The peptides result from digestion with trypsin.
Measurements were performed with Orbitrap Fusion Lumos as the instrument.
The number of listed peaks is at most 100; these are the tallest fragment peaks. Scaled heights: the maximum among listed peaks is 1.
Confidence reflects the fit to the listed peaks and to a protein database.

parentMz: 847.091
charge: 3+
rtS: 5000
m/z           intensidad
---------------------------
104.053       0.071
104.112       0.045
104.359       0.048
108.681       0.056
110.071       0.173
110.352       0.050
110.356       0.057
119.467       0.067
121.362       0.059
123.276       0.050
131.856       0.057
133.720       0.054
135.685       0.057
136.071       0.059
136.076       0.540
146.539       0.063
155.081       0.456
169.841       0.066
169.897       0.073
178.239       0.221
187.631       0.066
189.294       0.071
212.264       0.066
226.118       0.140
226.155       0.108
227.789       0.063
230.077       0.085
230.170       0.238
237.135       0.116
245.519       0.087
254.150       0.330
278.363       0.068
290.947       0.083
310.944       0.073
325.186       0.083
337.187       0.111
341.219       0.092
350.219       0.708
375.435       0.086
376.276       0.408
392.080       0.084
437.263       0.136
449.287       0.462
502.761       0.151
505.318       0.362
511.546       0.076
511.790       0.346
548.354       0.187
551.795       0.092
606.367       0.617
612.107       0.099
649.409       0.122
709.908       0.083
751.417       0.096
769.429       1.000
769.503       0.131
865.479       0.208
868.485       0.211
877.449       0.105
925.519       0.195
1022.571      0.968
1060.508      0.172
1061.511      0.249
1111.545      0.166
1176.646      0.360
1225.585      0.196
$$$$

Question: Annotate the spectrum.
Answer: 376.276 is y(1); 505.318 is y(2); 606.367 is y(3); 769.429 is y(4); 925.519 is y(6); 1022.571 is y(7); 511.790 is y(7) 2+; 350.219 is b(3); 449.287 is b(4); 548.354 is b(5); 649.409 is b(6); 865.479 is b(8); 1111.545 is b(10); 1225.585 is b(11); 751.417 is y(4)-H2O; 155.081 is int(PG); 230.077 is int(DN); 237.135 is int(HV); 254.150 is int(PGV); 104.053 is imm. M; 110.071 is imm. H; 136.076 is imm. Y; 230.170 is tag ion

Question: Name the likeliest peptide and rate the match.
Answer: VIHVVTSEMDNYEPGVYTEK(+229.16) (99%)